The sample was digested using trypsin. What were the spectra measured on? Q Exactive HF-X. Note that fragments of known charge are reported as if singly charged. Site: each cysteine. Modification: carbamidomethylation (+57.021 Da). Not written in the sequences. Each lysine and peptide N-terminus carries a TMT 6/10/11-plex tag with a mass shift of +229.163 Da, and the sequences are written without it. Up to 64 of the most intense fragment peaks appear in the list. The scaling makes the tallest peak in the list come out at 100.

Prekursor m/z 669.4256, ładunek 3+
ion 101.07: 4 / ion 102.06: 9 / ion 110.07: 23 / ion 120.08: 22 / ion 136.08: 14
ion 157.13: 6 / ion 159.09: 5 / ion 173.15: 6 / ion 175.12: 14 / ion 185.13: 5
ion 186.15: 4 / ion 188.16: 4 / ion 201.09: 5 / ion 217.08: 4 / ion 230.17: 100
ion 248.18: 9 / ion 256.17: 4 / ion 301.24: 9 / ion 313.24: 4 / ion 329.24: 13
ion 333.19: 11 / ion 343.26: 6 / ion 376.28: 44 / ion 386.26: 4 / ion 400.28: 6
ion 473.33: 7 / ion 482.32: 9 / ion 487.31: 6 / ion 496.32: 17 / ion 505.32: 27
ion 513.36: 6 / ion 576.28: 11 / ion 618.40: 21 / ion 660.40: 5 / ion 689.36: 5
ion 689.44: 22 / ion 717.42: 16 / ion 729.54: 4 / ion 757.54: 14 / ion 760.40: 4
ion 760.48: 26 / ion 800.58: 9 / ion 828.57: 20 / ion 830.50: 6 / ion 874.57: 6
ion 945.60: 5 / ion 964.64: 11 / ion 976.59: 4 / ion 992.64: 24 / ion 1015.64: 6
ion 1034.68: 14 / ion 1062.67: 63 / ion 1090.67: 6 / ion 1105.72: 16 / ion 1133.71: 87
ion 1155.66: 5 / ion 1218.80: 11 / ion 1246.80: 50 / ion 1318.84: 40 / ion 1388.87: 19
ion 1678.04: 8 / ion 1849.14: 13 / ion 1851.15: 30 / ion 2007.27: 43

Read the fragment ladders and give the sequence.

The neutral mass is 2005.255 Da for the 3+ precursor at m/z 669.4256.

y series, read from the C-terminus, beginning at water plus a proton (19.018):
y1 376.28: +357.26 = K(+229.16)
y2 505.32: +129.04 = E
y3 618.40: +113.08 = L/I
y4 689.44: +71.04 = A
y5 760.48: +71.04 = A
y ion 1015.64: +255.16 = perhaps R + V (order unknown)
y ion 1678.04: +662.40 = a stretch that the mass alone does not identify
What remains between the final y ion and the whole peptide (MH+)? 328.22 = V with the terminal +229.16

For the b series, read from the N-terminus and start from a proton (1.007):
b1 329.24: +328.23 = V with the terminal +229.16
b2 400.28: +71.04 = A
b3 757.54: +357.26 = K(+229.16)
b4 828.57: +71.03 = A
b6 1062.67: +234.10 = perhaps A + Y, or F + S, or H + P (order unknown)
b7 1133.71: +71.04 = A
b8 1246.80: +113.09 = L/I
b10 1388.87: +142.07 = perhaps A + A
Delta (MH+ - H2O - last b): 599.38 = a stretch that the mass alone does not identify

From b 828.57, y 1015.64 and the neutral mass: 163.06 = Y
From b 1062.67, y 1015.64 and the neutral mass: 71.04 = A

So the match is VAKAYAALAALEK, and its mass works out to 2005.254 Da. Note that the steps do not separate L from I.

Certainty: high
Labelled peaks: 230.17: cleaved tag, 1133.71: b7, 1062.67: b6, 1246.80: b8, 376.28: y1, 505.32: y2, 760.48: y5, 689.44: y4, 618.40: y3, 828.57: b4, 1388.87: b10, 496.32: b5++, 1105.72: a7, 1034.68: a6, 757.54: b3, 136.08: Y immonium, 329.24: b1, 1218.80: a8, 800.58: a4, 301.24: a1, 102.06: E immonium, 1678.04: y12, 1015.64: y8, 487.31: y2-H2O, 157.13: AL-CO internal, 400.28: b2, 185.13: AL internal, 729.54: a3, 256.17: AAL internal